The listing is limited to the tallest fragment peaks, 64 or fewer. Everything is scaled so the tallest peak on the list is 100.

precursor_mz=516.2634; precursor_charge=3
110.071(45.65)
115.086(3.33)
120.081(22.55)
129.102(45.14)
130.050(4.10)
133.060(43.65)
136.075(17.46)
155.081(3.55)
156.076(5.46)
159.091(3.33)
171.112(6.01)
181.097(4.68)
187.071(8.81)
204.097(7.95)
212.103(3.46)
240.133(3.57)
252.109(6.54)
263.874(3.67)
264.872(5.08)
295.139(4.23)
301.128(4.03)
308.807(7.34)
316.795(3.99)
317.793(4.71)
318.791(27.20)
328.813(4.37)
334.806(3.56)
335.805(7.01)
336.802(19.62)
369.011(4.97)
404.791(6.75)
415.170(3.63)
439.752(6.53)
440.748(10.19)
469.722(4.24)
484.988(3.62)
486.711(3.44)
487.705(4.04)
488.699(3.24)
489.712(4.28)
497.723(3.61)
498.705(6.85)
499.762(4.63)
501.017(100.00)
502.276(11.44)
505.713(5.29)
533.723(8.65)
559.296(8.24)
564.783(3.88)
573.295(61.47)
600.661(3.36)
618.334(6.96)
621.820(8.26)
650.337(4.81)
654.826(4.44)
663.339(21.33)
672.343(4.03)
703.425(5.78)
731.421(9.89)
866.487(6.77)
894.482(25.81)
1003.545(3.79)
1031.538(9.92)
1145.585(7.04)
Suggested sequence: FSRVQIYHNPTAN, near certain
Modified residues: none; Molecular formula: C69H103N21O20; Explained intensity: 47%; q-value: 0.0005; Protein: Vasodilator-stimulated phosphoprotein (VASP, P50552); Residues: 33-45; Species: Homo sapiens
Matched peaks:
immonium H: 110.071
immonium F: 120.081
y1: 133.060
immonium Y: 136.075
y2-NH3: 187.071
y2: 204.097
NP internal: 212.103
HN internal: 252.109
YH internal: 301.128
YHN internal: 415.170
b9-NH3^2+: 564.783
b9^2+: 573.295
b5: 618.334
b10^2+: 621.820
b11-H2O^2+: 663.339
b11^2+: 672.343
a6: 703.425
b6: 731.421
a7: 866.487
b7: 894.482
a8: 1003.545
b8: 1031.538
b9: 1145.585

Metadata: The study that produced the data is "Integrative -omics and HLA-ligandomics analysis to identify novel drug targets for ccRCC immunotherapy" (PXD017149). The sample was sourced from Homo sapiens. Recorded for this sample: material: tumor tissue; clinical group: clear cell renal cell carcinoma; extract: HLA class II peptides (Tü39 and L243 immunoprecipitation). These are peptides measured without any protease digest. The mass spectrometer used was LTQ Orbitrap, with HCD as the fragmentation method.